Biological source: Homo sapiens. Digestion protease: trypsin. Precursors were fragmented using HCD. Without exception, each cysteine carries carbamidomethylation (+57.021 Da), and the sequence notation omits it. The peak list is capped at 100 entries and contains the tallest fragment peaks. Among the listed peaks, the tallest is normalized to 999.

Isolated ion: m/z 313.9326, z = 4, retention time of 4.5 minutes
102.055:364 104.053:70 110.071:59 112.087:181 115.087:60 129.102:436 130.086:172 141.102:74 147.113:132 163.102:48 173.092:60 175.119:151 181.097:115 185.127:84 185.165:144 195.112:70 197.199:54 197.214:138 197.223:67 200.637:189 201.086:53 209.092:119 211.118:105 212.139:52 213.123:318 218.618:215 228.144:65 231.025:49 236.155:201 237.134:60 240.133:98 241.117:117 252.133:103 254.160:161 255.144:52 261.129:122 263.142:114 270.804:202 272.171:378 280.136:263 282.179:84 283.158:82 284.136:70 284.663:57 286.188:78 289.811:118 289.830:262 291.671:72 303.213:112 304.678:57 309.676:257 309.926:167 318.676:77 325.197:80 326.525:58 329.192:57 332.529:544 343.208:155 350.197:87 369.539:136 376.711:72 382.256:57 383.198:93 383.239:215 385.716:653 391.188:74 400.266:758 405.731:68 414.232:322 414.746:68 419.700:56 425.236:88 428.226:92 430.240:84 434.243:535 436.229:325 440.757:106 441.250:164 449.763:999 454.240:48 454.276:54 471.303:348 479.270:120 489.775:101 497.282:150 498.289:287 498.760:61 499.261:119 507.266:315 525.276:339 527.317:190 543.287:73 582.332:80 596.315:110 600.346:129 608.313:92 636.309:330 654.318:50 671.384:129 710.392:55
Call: KEPARAEAPRK [99%]
Modified residues: none
Calculated mass: 1251.7048 Da
Precursor error: -2.8 ppm
Intensity explained: 48%
Cleavages seen: 8 of 10
Protein match: Microtubule-associated protein 1S (MAP1S, Q66K74)
Protein positions: 504-514
Organism: Homo sapiens
Observed mass: 1251.701 Da
Residues the ladder does not order: K1-E2, A4-R5
Peak identities:
147.11 → y1
303.21 → y2
400.27 → y3
200.64 → y3(2+)
471.30 → y4
236.16 → y4(2+)
600.35 → y5
671.38 → y6
449.76 → y8(2+)
498.29 → y9(2+)
332.53 → y9(3+)
582.33 → b5
291.67 → b5(2+)
369.54 → b10(3+)
129.10 → y1-18
130.09 → y1-17
286.19 → y2-17
382.26 → y3-18
383.24 → y3-17
454.28 → y4-17
405.73 → y7-17(2+)
440.76 → y8-18(2+)
441.25 → y8-17(2+)
489.78 → y9-17(2+)
240.13 → b2-18
241.12 → b2-17
283.16 → b5-17(2+)
318.68 → b6-17(2+)
383.20 → b7-17(2+)
309.68 → precursor-17(4+)
325.20 → int. PAR
428.23 → int. ARAE
454.24 → int. EPAR
525.28 → int. PARAE
596.32 → int. PARAEA
102.06 → immonium E
112.09 → immonium R-17
309.93 → precursor-17(4+)+i